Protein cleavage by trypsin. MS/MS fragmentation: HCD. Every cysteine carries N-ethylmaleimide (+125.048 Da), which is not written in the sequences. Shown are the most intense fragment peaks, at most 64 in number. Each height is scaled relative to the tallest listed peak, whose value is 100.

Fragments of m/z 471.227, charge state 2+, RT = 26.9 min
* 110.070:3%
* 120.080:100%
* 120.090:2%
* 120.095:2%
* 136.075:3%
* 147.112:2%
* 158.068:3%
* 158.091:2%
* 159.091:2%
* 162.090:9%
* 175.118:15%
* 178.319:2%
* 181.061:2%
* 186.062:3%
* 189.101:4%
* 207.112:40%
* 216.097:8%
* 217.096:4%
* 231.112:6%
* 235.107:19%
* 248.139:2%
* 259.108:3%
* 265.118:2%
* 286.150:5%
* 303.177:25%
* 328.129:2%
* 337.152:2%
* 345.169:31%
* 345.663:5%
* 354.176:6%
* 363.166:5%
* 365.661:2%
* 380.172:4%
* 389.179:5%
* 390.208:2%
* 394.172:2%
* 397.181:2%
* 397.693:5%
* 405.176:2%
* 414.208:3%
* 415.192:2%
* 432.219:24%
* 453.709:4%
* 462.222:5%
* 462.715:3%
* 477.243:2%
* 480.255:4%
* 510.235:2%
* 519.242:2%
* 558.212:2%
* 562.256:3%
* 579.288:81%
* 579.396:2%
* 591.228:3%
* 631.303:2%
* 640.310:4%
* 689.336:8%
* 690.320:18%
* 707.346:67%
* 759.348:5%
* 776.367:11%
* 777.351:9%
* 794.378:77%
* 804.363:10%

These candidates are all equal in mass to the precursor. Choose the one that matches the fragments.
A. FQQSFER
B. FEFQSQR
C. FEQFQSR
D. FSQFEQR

Select D (FSQFEQR). Matched b and y ion counts: 3 for A, 5 for B, 5 for C and 11 for D.

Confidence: very high
Peak labels: 175.118 y1 | 303.177 y2 | 432.219 y3 | 579.288 y4 | 707.346 y5 | 354.176 y5^2+ | 794.378 y6 | 397.693 y6^2+ | 235.107 b2 | 363.166 b3 | 510.235 b4 | 158.091 y1-17 | 286.150 y2-17 | 414.208 y3-18 | 415.192 y3-17 | 562.256 y4-17 | 689.336 y5-18 | 690.320 y5-17 | 345.169 y5-18^2+ | 345.663 y5-17^2+ | 776.367 y6-18 | 777.351 y6-17 | 389.179 y6-17^2+ | 217.096 b2-18 | 207.112 a2 | 462.222 precursor-18^2+ | 462.715 precursor-17^2+ | 216.097 int(SQ) | 405.176 int(QFE) | 120.080 immonium F